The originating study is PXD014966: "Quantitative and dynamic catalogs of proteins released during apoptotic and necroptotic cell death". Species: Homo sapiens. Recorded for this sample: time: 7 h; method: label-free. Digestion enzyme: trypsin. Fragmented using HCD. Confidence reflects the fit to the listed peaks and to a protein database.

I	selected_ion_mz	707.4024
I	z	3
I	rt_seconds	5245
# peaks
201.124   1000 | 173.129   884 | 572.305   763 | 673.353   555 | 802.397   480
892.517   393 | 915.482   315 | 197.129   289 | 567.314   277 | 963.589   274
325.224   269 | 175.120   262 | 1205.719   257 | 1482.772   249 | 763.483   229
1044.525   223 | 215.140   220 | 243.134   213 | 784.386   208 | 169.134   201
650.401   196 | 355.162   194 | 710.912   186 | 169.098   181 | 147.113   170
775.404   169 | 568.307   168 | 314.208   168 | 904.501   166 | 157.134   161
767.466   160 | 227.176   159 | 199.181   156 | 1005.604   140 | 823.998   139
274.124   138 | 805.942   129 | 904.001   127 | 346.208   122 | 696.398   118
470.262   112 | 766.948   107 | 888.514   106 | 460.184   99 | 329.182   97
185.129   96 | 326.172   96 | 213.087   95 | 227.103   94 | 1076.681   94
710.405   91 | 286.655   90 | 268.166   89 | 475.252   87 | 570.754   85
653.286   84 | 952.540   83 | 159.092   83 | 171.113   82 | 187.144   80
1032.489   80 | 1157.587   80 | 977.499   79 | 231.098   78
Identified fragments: y1 (147.113); y3 (346.208); y4 (475.252); y5 (572.305); y5^2+ (286.655); y6 (673.353); y7 (802.397); y8 (915.482); y9 (1044.525); y13 (1482.772); y14^2+ (805.942); y16^2+ (904.001); b2 (201.124); b3 (314.208); b9 (963.589); b10 (1076.681); b11 (1205.719); y3-NH3 (329.182); y7-H2O (784.386); a2 (173.129); int(PV-CO) (169.134); int(PV) (197.129); int(LL-CO) (199.181); int(ET-H2O) (213.087); int(EI-CO) (215.140); int(PE) (227.103); int(LL) (227.176); int(ET) (231.098); int(EI) (243.134); int(PVK) (325.224); int(PVE) (326.172); int(PEQ) (355.162); y16^2+ M+1 (904.501)
Proposed sequence: SLLPVKPVEIEIETPEQAK, 99%
Formula: C96H162N22O31; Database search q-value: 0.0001; Source protein: DNA repair protein complementing XP-C cells (XPC, Q01831); Protein positions: 156-174; Taxon: Homo sapiens; Stretches of unproven order: S1-L2, P4-V5, P7-E9, Q17-A18